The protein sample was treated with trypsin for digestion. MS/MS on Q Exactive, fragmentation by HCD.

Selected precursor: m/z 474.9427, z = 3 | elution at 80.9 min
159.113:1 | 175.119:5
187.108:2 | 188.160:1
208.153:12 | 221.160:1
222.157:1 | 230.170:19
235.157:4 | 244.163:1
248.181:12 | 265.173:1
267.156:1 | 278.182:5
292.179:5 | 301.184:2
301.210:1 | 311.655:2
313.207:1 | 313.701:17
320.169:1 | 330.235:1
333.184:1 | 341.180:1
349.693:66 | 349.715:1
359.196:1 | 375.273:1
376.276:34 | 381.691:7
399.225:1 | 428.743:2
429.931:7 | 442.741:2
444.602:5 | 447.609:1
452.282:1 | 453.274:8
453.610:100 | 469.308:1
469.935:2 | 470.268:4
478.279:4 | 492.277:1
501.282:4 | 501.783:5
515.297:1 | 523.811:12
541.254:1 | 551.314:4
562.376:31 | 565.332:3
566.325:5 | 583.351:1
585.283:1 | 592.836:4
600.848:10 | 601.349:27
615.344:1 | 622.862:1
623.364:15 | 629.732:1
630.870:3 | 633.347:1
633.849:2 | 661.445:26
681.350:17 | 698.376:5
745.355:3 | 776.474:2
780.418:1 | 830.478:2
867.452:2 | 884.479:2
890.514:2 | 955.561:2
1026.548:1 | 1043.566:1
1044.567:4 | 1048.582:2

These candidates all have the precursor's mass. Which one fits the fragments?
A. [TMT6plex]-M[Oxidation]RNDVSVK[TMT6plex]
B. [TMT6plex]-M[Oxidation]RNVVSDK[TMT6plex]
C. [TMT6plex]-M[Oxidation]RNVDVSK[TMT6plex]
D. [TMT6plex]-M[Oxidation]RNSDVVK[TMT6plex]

Candidate A, [TMT6plex]-M[Oxidation]RNDVSVK[TMT6plex].

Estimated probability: 99%
Matched peaks: 453.610 -> precursor-CH4SO 3+, 376.276 -> y1, 562.376 -> y3, 661.445 -> y4, 230.170 -> tag ion, 523.811 -> y7 2+, 381.691 -> b4 2+, 698.376 -> b4-CH4SO, 745.355 -> b4-NH3, 776.474 -> y5, 884.479 -> b6-CH4SO, 890.514 -> y6, 583.351 -> b3-CH4SO, 515.297 -> b2-H2O, 267.156 -> b2 2+, 469.308 -> b2-CH4SO